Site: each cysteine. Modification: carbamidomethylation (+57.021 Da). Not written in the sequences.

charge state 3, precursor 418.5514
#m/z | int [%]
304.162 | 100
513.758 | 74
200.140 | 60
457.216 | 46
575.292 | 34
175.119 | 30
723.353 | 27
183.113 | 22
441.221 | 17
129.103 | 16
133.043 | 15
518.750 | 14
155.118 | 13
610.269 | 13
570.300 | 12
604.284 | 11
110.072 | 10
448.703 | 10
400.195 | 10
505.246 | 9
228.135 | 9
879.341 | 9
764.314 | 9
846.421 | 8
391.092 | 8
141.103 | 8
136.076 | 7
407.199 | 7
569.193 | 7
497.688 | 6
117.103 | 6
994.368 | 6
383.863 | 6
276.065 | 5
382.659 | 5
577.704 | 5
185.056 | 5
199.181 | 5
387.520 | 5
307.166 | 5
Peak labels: 110.072 H immonium | 175.119 y1 | 200.140 a2 | 228.135 b2 | 304.162 y2 | 400.195 y6++ | 448.703 y7-NH3++ | 457.216 y7++ | 505.246 y8-NH3++ | 513.758 y8++ | 570.300 y9++ | 575.292 y4
Putative peptide: NLLNSHRDER - 99%
Mods: none
Chemical formula: C50H84N20O18
Precursor error: +4.1 ppm
Share of listed intensity explained: 60%
Backbone bonds with an ion: 7 of 9
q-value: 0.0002
From protein: Major antigen-like (LOC116302482, A0A6P8ILJ0)
Residues: 1479-1488
Neutral mass: 1252.632 Da

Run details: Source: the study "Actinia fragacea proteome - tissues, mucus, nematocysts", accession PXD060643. The origin of the sample is Actinia fragacea. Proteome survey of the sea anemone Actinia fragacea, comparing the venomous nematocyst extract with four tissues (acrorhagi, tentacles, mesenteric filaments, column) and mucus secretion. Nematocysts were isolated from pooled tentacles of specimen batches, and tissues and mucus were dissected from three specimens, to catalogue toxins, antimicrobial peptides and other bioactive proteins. Recorded for this sample: extract: SDT buffer protein extract, trypsin digest. Proteins were cut into peptides with trypsin. The fragmentation method was HCD, and the measurements were made on Q Exactive HF.